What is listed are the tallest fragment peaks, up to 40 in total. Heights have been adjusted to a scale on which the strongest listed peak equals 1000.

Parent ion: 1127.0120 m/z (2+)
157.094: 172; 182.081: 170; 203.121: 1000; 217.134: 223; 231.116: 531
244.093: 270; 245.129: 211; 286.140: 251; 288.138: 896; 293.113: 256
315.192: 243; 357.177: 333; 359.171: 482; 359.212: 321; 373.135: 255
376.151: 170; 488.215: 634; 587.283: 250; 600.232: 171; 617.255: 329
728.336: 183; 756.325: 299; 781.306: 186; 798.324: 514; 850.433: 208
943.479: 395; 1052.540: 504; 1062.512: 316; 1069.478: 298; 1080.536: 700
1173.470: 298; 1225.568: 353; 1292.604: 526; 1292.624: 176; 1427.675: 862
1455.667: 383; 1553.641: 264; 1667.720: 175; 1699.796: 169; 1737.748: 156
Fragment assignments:
ion	m/z
y1+	182.081
y6+	798.324
y9+	1173.470
y12+	1553.641
y14+	1737.748
b2+	231.116
b3+	288.138
b6+	587.283
b9+	943.479
b10+	1080.536
b12+	1292.624
b13+	1455.667
b13++	728.336
b15+	1699.796
y2-H2O+	293.113
y6-NH3+	781.306
b10-H2O+	1062.512
a2+	203.121
a10+	1052.540
internal NE	244.093
internal GVE	286.140
internal GVEA	357.177
internal PFN	359.171
internal NEE	373.135
internal PFNEE	617.255
Top hit: MVGVEAIKDHPDYPFNEEY
Est. probability: 0.99
Calculated mass: 2252.0096 Da; Precursor mass error: -0.1 ppm; Explained intensity: 66%; Bonds covered: 11 of 18; From protein: NADP-dependent oxidoreductase domain-containing protein (g.15371, A0A1B6GJ45); Protein positions: 364-382

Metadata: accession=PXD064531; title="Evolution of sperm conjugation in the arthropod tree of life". Sample details: organism: Cuerna striata; material: spermatostyles (pooled from several males); extract: SDS-PAGE gel slice, in-gel tryptic digest; fraction: gel slice 3. Proteins were proteolysed with trypsin. Acquired on Orbitrap Fusion Lumos.